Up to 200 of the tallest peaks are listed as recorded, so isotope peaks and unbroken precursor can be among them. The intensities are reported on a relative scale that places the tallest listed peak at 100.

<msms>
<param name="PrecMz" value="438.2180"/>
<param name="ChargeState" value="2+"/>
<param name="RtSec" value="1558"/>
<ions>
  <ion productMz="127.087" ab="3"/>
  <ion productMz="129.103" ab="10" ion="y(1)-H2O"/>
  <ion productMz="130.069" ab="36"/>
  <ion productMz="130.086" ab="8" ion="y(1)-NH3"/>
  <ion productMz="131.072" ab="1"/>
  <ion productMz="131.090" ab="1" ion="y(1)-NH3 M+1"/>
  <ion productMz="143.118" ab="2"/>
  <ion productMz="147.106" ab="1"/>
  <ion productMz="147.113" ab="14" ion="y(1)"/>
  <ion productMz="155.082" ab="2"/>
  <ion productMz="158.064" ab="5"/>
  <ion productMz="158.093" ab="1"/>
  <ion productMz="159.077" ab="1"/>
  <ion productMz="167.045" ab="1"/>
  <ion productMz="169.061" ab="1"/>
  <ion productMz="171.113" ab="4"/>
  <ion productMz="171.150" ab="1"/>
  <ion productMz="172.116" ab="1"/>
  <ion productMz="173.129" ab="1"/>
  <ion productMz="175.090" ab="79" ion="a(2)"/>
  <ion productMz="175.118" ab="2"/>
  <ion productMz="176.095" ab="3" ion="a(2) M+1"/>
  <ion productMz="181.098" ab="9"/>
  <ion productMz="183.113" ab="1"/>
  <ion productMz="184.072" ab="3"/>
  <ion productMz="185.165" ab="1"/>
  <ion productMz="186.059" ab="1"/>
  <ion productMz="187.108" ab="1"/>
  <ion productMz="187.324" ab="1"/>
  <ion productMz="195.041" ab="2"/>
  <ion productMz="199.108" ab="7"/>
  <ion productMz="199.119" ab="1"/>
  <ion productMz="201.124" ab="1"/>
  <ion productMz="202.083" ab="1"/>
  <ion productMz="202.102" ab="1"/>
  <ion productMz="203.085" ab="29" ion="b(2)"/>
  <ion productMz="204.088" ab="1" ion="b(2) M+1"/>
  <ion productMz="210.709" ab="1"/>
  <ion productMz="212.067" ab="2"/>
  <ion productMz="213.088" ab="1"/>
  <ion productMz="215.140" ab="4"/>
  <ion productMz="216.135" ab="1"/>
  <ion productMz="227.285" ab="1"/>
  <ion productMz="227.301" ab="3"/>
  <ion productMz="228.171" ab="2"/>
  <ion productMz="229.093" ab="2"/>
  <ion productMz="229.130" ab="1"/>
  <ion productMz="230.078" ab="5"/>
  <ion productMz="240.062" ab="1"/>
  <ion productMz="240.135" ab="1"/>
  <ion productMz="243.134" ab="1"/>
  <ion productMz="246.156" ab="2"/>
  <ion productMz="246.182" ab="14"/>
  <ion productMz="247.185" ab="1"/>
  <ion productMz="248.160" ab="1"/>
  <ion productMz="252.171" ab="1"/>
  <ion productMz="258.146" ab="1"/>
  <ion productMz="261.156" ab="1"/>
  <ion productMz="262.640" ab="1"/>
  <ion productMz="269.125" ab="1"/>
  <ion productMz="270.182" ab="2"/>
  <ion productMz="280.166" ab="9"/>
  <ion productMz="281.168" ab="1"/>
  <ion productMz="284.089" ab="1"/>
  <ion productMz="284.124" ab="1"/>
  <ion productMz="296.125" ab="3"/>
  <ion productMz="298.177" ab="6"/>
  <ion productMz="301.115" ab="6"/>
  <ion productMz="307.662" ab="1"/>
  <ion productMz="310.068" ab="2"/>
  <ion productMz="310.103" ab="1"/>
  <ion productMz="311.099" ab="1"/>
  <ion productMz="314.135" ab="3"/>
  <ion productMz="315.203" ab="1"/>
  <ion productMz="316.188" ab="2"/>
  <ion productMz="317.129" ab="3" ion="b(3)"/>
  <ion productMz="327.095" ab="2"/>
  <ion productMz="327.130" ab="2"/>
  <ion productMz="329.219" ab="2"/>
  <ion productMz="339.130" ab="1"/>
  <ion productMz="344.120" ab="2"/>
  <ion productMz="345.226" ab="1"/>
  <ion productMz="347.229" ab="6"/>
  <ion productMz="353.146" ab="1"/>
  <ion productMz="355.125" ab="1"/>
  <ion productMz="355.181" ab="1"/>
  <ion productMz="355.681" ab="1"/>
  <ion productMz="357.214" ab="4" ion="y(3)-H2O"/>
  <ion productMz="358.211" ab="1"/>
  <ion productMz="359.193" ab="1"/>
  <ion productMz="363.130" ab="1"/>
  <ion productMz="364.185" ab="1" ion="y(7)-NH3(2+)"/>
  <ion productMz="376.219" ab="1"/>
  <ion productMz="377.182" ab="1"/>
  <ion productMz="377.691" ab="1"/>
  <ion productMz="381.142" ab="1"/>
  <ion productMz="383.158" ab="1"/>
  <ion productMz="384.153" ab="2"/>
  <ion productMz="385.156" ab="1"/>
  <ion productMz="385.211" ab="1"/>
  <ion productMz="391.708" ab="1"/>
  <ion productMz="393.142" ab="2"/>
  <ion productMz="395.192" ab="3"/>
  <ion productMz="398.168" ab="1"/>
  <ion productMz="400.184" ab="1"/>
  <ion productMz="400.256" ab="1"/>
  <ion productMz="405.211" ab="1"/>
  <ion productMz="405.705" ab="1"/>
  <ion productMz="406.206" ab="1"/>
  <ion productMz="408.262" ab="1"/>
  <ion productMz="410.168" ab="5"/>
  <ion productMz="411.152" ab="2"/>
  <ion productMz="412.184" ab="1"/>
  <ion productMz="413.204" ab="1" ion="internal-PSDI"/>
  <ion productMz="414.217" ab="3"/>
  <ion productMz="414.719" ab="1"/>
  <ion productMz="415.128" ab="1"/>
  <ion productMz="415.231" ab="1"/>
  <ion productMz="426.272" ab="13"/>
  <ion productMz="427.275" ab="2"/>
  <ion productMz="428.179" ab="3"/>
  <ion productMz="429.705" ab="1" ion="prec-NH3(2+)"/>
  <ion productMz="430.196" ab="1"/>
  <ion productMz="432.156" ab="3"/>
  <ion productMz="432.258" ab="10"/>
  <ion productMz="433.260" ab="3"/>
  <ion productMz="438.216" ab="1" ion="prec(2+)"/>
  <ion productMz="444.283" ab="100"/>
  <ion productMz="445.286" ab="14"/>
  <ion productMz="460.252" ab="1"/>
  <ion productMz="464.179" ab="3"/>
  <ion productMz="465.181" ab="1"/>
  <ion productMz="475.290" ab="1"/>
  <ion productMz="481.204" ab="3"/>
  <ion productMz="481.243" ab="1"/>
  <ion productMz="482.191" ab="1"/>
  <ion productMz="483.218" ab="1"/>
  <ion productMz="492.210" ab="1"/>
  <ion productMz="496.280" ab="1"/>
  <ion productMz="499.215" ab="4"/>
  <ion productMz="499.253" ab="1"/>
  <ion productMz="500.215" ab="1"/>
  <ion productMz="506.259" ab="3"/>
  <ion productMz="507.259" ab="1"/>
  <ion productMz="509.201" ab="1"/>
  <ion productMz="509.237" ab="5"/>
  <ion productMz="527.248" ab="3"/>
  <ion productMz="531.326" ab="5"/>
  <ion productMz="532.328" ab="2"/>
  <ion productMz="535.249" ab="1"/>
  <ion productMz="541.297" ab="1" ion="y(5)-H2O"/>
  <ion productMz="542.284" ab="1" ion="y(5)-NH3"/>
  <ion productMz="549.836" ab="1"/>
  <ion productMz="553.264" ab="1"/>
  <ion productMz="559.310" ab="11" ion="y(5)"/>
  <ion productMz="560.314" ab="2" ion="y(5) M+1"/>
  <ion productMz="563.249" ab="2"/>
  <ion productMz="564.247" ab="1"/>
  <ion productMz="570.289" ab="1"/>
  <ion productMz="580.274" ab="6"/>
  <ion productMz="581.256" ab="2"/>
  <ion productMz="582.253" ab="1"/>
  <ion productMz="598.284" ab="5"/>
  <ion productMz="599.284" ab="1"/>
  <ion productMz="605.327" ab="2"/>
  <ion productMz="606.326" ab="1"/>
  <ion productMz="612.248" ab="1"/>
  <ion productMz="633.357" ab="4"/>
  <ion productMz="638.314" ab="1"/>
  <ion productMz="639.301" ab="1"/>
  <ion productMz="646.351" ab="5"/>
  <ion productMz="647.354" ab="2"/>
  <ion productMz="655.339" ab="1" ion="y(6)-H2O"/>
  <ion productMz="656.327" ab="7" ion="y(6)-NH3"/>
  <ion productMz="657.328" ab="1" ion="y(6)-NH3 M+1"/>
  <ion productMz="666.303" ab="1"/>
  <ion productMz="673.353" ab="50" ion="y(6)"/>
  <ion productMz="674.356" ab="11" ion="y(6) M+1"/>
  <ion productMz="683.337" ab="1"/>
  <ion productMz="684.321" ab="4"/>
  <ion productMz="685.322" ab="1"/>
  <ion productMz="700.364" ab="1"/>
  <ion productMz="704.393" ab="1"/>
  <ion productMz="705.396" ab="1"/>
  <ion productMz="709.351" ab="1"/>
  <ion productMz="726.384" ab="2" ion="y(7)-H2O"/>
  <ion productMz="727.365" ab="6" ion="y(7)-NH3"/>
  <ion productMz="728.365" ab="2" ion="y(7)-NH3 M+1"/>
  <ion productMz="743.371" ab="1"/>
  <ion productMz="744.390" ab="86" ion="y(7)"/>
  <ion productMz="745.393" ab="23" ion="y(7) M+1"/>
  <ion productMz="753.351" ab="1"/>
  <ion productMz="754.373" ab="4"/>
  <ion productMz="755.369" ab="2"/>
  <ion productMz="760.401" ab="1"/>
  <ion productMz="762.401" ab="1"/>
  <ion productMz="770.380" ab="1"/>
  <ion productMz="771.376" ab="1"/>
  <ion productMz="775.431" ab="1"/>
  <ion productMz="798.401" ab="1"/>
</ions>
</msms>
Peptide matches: {"MANPSDIK": "85%", "another sequence or form": "15%"}
Formula: C36H62N10O13S
Bond coverage: 4 of 7
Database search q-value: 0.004
Observed mass: 874.421 Da

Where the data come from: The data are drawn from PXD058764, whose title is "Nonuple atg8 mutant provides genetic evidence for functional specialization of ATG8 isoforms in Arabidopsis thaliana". Sample origin: Arabidopsis thaliana. Sample conditions: strain: Col-0; material: seedlings, 7-day-old; extract: streptavidin pull-down of biotinylated proteins, on-bead trypsin digest. Digestion: trypsin. The instrument was Orbitrap Exploris 480, and the fragmentation method was HCD.